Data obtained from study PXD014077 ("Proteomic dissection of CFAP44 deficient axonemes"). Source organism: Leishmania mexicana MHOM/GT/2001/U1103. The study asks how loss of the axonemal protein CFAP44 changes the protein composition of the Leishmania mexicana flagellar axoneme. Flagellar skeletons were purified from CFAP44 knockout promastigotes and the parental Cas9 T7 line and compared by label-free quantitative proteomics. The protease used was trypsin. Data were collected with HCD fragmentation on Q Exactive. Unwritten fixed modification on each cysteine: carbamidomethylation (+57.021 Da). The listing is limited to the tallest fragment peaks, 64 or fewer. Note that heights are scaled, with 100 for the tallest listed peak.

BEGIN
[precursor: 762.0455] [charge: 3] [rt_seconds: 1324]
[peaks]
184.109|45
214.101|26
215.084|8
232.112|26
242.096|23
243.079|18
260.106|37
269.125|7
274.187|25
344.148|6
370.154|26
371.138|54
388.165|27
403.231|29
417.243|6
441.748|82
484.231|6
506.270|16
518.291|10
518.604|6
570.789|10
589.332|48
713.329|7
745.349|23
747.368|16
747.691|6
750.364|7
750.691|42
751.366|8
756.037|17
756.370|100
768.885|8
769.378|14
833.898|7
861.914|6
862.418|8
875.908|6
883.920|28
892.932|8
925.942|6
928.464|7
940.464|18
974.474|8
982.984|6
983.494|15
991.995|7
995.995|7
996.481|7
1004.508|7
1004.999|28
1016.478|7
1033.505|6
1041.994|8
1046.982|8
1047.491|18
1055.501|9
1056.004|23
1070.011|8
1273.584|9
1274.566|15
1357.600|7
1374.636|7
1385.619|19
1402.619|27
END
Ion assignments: 417.243: y3, 518.291: y4, 589.332: y5, 441.748: y7^2, 506.270: y8^2, 570.789: y9^2, 260.106: b2, 388.165: b3, 1273.584: b10, 1402.619: b11, 883.920: b14^2, 1055.501: b17^2, 768.885: y12-NH3^2, 940.464: y15-NH3^2, 1070.011: y17-NH3^2, 242.096: b2-H2O, 243.079: b2-NH3, 370.154: b3-H2O, 371.138: b3-NH3, 713.329: b6-H2O, 1046.982: b17-NH3^2, 232.112: a2, 1374.636: a11, 756.037: precursor-H2O^3, 756.370: precursor-NH3^3, 1047.491: b17-NH3^2 iso1, 1056.004: b17^2 iso1
Matches:
1. QMQLTEQREEEHRATLER 99%
Modifications: none | Elemental formula: C92H154N32O34S | Theoretical neutral mass: 2283.1026 Da | Mass error: +5.3 ppm | Bond coverage: 9 of 17 | Protein: Uncharacterized protein (LMXM_08_29_1030, E9ALW9) | Species: Leishmania mexicana | Measured neutral mass: 2283.115 Da